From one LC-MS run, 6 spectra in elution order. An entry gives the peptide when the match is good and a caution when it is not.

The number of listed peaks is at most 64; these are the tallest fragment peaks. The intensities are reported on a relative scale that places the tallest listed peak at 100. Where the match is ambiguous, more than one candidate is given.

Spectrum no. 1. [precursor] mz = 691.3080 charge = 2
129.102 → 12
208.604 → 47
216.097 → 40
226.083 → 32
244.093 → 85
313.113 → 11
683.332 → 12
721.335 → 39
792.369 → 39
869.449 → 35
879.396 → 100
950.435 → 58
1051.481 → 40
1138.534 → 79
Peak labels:
y7: 721.335
y8: 792.369
y9: 879.396
y10: 950.435
y11: 1051.481
y12: 1138.534
b2: 244.093
y1-H2O: 129.102
b2-H2O: 226.083
b3-H2O: 313.113
a2: 216.097
Leading candidate: NESTASASEAESAK (prob. 90%)
Explained intensity: 85%; Species: Amycolatopsis mediterranei

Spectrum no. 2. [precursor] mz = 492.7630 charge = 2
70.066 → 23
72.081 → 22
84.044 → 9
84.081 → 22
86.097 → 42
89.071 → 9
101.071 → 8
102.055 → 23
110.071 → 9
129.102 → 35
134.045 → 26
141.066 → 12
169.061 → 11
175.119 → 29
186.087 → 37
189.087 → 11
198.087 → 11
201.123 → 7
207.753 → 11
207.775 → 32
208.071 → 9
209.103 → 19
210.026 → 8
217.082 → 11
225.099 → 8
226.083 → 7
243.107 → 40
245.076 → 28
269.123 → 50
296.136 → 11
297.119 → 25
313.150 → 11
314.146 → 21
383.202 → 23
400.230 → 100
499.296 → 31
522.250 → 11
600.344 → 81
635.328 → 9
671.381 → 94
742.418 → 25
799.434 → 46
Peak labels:
y1: 175.119
y3: 400.230
y4: 499.296
y5: 600.344
y6: 671.381
y7: 742.418
y8: 799.434
b2: 186.087
b3: 243.107
b4: 314.146
y3-NH3: 383.202
b2-NH3: 169.061
b3-H2O: 225.099
b3-NH3: 226.083
b4-H2O: 296.136
b4-NH3: 297.119
internal TV: 201.123
immonium P: 70.066
immonium V: 72.081
immonium Q-NH3: 84.044
immonium Q: 101.071
Leading candidate: ANGAATVPQR (prob. 99%)
Explained intensity: 62%; Species: Amycolatopsis mediterranei

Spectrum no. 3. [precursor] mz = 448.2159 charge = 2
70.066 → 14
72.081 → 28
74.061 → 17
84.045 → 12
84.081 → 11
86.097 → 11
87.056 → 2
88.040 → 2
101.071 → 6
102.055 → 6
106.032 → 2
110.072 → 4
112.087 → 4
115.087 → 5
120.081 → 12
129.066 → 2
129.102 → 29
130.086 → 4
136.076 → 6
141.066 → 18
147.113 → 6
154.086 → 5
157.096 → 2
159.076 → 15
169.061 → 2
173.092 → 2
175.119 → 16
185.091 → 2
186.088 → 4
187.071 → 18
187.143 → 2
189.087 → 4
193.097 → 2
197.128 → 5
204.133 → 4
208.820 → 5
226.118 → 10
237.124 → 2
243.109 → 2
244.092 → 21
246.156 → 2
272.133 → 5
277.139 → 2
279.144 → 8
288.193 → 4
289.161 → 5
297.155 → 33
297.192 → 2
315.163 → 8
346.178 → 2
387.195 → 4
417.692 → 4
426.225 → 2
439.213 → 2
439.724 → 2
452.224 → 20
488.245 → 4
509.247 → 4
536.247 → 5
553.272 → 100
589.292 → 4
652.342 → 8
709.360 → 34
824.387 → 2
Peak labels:
y1: 175.119
y2: 289.161
y3: 452.224
y4: 553.272
y4++: 277.139
y5: 652.342
y6: 709.360
y7: 824.387
b2: 187.071
b3: 244.092
y2-NH3: 272.133
y4-NH3: 536.247
y6-H2O++: 346.178
b2-H2O: 169.061
a2: 159.076
prec-H2O++: 439.213
internal GV-CO: 129.102
internal GV: 157.096
immonium V: 72.081
immonium T: 74.061
immonium N: 87.056
immonium R-NH3: 112.087
immonium Y: 136.076
Leading candidate: AN[Deamidated]GVTYNR (prob. 99%)
Explained intensity: 58%; Species: Amycolatopsis mediterranei

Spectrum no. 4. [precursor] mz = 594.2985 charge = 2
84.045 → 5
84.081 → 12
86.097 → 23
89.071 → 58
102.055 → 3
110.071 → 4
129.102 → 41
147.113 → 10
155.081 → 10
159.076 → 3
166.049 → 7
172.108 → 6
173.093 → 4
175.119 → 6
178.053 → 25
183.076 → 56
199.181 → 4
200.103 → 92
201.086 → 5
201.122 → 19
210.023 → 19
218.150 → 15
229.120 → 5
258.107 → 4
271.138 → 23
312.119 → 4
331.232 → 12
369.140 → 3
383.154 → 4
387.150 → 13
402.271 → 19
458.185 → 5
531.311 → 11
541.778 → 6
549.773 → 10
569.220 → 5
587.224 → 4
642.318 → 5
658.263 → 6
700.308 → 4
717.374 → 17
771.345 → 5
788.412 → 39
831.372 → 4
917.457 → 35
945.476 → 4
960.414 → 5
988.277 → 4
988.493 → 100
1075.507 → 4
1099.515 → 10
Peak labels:
y1: 147.113
y2: 218.150
y3: 331.232
y4: 402.271
y5: 531.311
y6: 717.374
y7: 788.412
y8: 917.457
y9: 988.493
b2: 200.103
b3: 271.138
y1-H2O: 129.102
y2-NH3: 201.122
y10-NH3: 1099.515
y10-H2O++: 549.773
b2-NH3: 183.076
b4-NH3: 383.154
a2: 172.108
internal AE-CO: 173.093
internal AE: 201.086
internal AE[Carbamidomethyl]: 258.107
internal EAE[Carbamidomethyl]-H2O: 369.140
internal EAE[Carbamidomethyl]: 387.150
internal AEAE[Carbamidomethyl]: 458.185
immonium E-H2O: 84.045
immonium K-NH3: 84.081
immonium L/I: 86.097
immonium E: 102.055
Leading candidate: AQAEAE[Carbamidomethyl]EALAK (prob. 70%); or another sequence or form (prob. 30%)

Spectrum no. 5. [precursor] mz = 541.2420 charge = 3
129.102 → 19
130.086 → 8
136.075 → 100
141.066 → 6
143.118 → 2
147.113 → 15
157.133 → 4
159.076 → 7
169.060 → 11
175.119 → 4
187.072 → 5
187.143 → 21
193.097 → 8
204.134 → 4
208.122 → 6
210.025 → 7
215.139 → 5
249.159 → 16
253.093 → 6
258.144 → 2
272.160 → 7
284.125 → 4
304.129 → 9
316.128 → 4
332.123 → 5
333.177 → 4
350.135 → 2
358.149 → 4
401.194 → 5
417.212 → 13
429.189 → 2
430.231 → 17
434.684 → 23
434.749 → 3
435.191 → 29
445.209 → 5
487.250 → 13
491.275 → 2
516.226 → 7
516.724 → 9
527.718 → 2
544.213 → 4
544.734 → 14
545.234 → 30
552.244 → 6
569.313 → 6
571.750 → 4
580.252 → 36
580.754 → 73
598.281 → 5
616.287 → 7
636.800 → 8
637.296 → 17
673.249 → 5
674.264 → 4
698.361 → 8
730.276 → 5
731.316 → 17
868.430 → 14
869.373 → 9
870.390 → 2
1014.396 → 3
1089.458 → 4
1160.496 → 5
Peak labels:
y1: 147.113
y3: 333.177
y4: 430.231
y5: 616.287
y6: 731.316
y8++: 516.226
y9++: 544.734
y10++: 580.252
y11++: 636.800
b2: 187.072
b3: 350.135
y1-H2O: 129.102
y1-NH3: 130.086
y2-H2O: 258.144
y5-H2O: 598.281
y10-NH3++: 571.750
b2-H2O: 169.060
b3-H2O: 332.123
b4-H2O: 445.209
a2: 159.076
internal PGE: 284.125
internal GYH: 358.149
internal AGYH: 429.189
immonium Y: 136.075
Leading candidate: EGYIAGYHDE[Carbamidomethyl]PGEK (prob. 65%); or EGYIAGYHDEPGE[Carbamidomethyl]K (prob. 10%); or another sequence or form (prob. 25%)

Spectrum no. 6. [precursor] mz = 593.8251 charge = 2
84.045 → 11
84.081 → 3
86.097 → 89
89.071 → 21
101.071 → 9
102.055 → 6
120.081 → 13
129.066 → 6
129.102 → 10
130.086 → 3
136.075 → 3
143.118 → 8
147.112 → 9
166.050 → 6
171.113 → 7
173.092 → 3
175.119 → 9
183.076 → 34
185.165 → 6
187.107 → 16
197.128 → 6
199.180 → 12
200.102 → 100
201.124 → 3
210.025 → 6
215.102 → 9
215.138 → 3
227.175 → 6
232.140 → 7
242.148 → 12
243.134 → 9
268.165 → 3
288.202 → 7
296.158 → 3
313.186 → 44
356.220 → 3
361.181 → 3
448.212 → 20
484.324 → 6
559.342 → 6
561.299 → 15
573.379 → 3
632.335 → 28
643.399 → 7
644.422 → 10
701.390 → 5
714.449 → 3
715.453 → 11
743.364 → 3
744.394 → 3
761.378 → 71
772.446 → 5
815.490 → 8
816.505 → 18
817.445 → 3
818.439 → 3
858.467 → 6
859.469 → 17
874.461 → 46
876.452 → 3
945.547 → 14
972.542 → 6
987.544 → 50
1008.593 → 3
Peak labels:
y1: 175.119
y2: 361.181
y3: 448.212
y4: 561.299
y5: 632.335
y6: 761.378
y7: 874.461
y8: 987.544
b2: 200.102
b3: 313.186
y6-H2O: 743.364
b2-NH3: 183.076
b3-NH3: 296.158
internal LI-CO: 199.180
internal LS: 201.124
internal IE-CO: 215.138
internal LI: 227.175
internal QL: 242.148
internal IE: 243.134
immonium E-H2O: 84.045
immonium L/I: 86.097
immonium Q: 101.071
immonium E: 102.055
Leading candidate: AQLIEALSE[Carbamidomethyl]R (prob. 70%); or another sequence or form (prob. 30%)

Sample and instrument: The sample under study is from Amycolatopsis mediterranei S699. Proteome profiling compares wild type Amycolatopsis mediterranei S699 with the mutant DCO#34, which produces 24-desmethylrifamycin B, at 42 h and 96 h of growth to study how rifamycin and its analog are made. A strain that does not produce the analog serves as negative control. Cells lysed in SDS/DTT buffer with heat-freeze cycles and bead beating, acetone/TCA precipitation, trypsin digestion (in-solution or in-gel), nanoLC C18 reversed-phase with data-dependent MS/MS on an Orbitrap. Experimental condition: material: cells. The proteins were cleaved with trypsin. Run on Q Exactive.